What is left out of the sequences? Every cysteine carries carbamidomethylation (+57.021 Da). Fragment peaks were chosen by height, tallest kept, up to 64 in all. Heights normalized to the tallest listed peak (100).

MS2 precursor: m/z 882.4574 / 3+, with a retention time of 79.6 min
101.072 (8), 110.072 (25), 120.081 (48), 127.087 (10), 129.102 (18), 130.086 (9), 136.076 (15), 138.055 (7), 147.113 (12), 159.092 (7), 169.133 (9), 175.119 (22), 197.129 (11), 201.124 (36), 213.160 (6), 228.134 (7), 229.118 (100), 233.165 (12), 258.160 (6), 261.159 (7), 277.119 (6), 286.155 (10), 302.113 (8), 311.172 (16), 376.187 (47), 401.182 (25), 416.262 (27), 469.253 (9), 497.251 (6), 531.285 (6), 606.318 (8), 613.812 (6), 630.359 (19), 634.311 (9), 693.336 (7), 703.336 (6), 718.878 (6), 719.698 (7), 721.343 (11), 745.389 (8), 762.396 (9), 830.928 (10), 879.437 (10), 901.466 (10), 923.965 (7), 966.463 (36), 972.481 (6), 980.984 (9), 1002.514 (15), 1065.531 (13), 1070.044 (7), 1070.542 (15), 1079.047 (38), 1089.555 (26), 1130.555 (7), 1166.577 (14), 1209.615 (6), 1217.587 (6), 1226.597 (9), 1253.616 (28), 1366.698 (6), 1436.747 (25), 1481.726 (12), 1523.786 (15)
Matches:
  VEFLPVNWHSPLHSTGVDVDLQR	0.99
Modified residues: none | Chemical formula: C120H181N33O35 | Theoretical neutral mass: 2644.3398 Da | Backbone bonds with an ion: 17 of 22 | Observed mass: 2644.350 Da | Order not shown by the fragments: V1-E2, P5-V6, P11-L12, G16-V17, L21-Q22
Ions assigned: y1 = 175.119; y3 = 416.262; y4 = 531.285; y5 = 630.359; y6 = 745.389; y8 = 901.466; y9 = 1002.514; y10 = 1089.555; y11(2+) = 613.812; y13 = 1436.747; y13(2+) = 718.878; y14 = 1523.786; y14(2+) = 762.396; y15(2+) = 830.928; y16(2+) = 923.965; y17(2+) = 980.984; y19(2+) = 1079.047; b2 = 229.118; b3 = 376.187; b10 = 1209.615; y2-17 = 286.155; y17-17(2+) = 972.481; y19-18(2+) = 1070.044; y19-17(2+) = 1070.542; a2 = 201.124; int. PV-28 = 169.133; int. PV = 197.129; int. FL-28 = 233.165; int. FL = 261.159; int. EF = 277.119; int. PVN = 311.172; int. PVNW = 497.251; int. PVNWH = 634.311; int. PVNWHS = 721.343; immonium Q = 101.072; immonium H = 110.072; immonium F = 120.081; immonium W = 159.092

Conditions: The material is from Homo sapiens. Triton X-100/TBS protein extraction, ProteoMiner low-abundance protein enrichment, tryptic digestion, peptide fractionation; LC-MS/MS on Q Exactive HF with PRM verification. Sample details: material: kidney tissue; method: LC-MS/MS, Q Exactive HF. Digestion was done with trypsin. The data were collected using HCD fragmentation.